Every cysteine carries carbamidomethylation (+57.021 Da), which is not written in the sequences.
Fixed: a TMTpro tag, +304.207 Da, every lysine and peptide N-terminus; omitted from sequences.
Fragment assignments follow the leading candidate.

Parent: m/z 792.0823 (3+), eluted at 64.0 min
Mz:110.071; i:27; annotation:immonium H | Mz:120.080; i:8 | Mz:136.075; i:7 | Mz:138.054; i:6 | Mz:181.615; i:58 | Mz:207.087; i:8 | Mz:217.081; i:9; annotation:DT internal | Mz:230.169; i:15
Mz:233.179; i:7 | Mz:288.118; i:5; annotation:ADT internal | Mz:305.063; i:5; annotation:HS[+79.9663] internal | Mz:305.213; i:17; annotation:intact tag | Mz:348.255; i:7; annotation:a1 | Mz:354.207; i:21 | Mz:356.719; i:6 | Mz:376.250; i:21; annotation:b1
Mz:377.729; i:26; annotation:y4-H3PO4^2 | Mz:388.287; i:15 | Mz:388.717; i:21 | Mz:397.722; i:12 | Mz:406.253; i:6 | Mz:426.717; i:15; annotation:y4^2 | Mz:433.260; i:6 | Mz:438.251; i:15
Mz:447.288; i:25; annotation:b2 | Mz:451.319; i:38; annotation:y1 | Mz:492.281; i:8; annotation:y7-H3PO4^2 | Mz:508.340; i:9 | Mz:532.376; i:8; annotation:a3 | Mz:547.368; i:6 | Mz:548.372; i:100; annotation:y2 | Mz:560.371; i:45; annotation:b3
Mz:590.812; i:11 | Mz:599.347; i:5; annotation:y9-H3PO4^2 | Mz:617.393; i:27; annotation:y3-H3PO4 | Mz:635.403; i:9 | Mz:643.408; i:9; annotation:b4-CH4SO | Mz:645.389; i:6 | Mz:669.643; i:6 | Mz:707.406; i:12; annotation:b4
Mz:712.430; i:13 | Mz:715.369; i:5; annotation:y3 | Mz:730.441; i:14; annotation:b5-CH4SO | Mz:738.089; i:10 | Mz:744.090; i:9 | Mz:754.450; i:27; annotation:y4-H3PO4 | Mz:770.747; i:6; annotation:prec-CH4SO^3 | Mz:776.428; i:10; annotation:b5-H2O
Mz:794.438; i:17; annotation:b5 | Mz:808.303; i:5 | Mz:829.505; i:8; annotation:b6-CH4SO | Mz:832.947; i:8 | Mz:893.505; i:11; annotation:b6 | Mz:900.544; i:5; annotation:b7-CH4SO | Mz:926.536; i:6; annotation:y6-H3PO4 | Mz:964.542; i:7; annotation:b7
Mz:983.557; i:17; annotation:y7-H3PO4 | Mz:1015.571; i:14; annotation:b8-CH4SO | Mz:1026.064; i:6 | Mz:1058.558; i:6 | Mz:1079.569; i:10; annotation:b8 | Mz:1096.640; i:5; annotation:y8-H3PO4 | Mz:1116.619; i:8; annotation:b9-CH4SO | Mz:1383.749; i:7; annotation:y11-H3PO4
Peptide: AALM[+15.9949]SVADTLGTAHS[+79.9663]PK
Chance of being right: 0.99
Next best: nothing close
PTMs: oxidation on M4 and phosphorylation on S15
Monoisotopic mass: 2373.2260 Da
Mass error: -0.4 ppm
Intensity explained: 65%
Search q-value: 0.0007
Protein match: Probable E3 ubiquitin-protein ligase IRF2BPL (IRF2BPL, Q9H1B7)
Protein positions: 625-641
Organism: Homo sapiens
Neutral mass: 2373.225 Da
Peptide ends: one end was not made by the enzyme

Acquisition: The sample was sourced from Homo sapiens. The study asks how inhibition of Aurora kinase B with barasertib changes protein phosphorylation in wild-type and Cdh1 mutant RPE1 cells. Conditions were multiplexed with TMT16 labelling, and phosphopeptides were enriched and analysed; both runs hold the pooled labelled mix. Sample details: strain: RPE1; material: cells; tmt mix: wild type and Cdh1 mutant, barasertib and untreated. Cleavage enzyme: trypsin. Instrument: Orbitrap Eclipse; fragmentation: HCD.